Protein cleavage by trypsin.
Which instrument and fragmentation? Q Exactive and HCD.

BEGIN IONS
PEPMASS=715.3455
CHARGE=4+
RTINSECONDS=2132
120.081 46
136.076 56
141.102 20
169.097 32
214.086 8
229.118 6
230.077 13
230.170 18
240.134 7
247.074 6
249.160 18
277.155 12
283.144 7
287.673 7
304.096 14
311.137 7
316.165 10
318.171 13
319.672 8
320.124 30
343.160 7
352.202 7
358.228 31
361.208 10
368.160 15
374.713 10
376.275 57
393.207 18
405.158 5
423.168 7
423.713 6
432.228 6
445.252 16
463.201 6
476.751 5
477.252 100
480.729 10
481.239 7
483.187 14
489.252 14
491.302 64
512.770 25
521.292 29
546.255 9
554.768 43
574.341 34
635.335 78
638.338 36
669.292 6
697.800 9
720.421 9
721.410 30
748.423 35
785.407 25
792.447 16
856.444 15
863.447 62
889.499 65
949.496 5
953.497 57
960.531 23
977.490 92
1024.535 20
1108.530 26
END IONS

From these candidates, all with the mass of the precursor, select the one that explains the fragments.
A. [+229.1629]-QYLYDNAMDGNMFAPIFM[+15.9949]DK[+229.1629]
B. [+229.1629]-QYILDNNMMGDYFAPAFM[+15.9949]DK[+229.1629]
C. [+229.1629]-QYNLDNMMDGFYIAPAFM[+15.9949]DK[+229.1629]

C; [+229.1629]-QYNLDNMMDGFYIAPAFM[+15.9949]DK[+229.1629].

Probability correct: 99%
Peak annotations:
- 477.252: y6^2
- 977.490: b6
- 635.335: b3
- 889.499: y6-64
- 491.302: y2
- 863.447: b5
- 953.497: y6
- 376.275: y1
- 136.076: imm(Y)
- 120.081: imm(F)
- 638.338: y3
- 748.423: b4
- 574.341: y3-64
- 169.097: int(AP)
- 358.228: b1
- 320.124: int(DGF)
- 721.410: y4-64
- 521.292: b2
- 1108.530: b7
- 785.407: y4
- 512.770: y7^2
- 960.531: y7-64
- 141.102: int(AP-28)
- 1024.535: y7
- 249.160: int(YI-28)
- 230.170: tag ion
- 393.207: y4^2
- 792.447: y5-64
- 445.252: y6-64^2
- 368.160: int(GFY)
- 856.444: y5
- 483.187: int(DGFY)
- 304.096: int(MDG)
- 230.077: int(DN)
- 277.155: int(YI)
- 316.165: int(PAF)
- 361.208: y4-64^2
- 720.421: a4
- 319.672: y3^2
- 287.673: y3-64^2
- 283.144: int(FY-28)
- 311.137: int(FY)
- 343.160: int(NLD)
- 240.134: int(APA)
- 247.074: int(MD)
- 229.118: int(LD)
- 463.201: int(PAFM[+15.9949])
- 949.496: a6